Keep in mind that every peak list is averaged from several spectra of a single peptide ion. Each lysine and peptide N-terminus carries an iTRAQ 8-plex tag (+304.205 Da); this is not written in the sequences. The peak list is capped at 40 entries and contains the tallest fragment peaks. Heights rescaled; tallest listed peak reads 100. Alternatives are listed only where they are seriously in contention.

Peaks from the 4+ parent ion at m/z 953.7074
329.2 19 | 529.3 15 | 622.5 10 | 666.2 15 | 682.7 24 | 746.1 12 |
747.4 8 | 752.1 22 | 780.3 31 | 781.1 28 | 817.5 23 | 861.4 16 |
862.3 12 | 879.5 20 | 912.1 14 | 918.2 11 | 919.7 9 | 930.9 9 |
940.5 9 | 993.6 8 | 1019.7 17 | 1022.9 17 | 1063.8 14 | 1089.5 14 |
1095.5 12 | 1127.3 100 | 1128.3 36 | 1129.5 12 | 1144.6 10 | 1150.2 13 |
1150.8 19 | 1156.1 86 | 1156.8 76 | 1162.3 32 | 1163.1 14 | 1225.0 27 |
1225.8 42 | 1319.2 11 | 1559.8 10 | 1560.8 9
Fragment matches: 329.2 = y3; 529.3 = y5; 622.5 = b8^2; 666.2 = b9^2; 682.7 = y12^2; 747.4 = y7; 780.3 = y14^2; 817.5 = y8-NH3; 861.4 = b12^2 or b5-H2O; 879.5 = b5; 912.1 = b13^2; 1019.7 = b15^2; 1127.3 = b18^2; 1225.0 = b20^2; 1559.8 = y14; 1560.8 = y14 isotope
Proposed peptide: YRPASSYNSPFFTTNSGAPVWNNN(+0.98)SSMTVGPR (very low) / YRPASSYNSPFFTTNSGAPVWNN(+0.98)NSSMTVGPR (very low) / YRPASSYNSPFFTTNSGAPVWN(+0.98)NNSSMTVGPR (very low)
The fragments leave the site open.

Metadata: Sample species: Arabidopsis thaliana. How were the ions fragmented? By CID. Fragment tolerance: 0.5 m/z.